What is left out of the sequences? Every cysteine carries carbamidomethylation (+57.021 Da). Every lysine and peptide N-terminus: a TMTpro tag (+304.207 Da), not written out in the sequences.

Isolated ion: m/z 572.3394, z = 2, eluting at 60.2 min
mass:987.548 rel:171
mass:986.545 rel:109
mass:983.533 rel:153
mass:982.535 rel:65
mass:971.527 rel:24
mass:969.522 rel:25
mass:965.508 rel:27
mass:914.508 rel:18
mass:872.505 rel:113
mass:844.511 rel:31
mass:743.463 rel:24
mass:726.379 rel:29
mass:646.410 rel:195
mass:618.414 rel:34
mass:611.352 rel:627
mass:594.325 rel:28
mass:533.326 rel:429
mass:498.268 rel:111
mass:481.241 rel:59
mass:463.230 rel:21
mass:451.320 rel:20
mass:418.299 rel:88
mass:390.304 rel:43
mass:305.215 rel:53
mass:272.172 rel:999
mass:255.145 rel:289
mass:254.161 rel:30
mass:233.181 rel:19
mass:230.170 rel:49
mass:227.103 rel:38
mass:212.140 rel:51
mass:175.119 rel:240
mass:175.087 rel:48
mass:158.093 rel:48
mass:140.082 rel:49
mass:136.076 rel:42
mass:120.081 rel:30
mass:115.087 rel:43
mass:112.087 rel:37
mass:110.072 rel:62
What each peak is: {"175.119": "y1", "272.172": "y2", "498.268": "y4", "611.352": "y5", "726.379": "y6", "418.299": "b1", "533.326": "b2", "646.410": "b3", "743.463": "b4", "872.505": "b5", "158.093": "y1-NH3", "254.161": "y2-H2O", "255.145": "y2-NH3", "481.241": "y4-NH3", "594.325": "y5-NH3", "390.304": "a1", "618.414": "a3", "844.511": "a5", "227.103": "internal-PE", "112.087": "R-NH3 immonium", "305.215": "cleaved tag"}
Suggested sequence: LDIPEPR 0.80; or IDIPEPR 0.20
Measured neutral mass: 1142.664 Da

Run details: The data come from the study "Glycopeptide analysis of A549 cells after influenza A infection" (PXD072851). Host proteins cross-linked to influenza A haemagglutinin were knocked down by siRNA in A549 cells, and the effect on the host proteome and on haemagglutinin glycosylation after infection was measured. Full proteome and glycopeptide-enriched samples were TMT-labelled, pooled and pre-fractionated before LC-MS/MS; these runs are full-proteome fractions of one TMT set. Sample details: organism: Homo sapiens; influenza A virus; strain: A549; material: cells; fraction: F13. Protease: trypsin. The peptide ions were fragmented by HCD.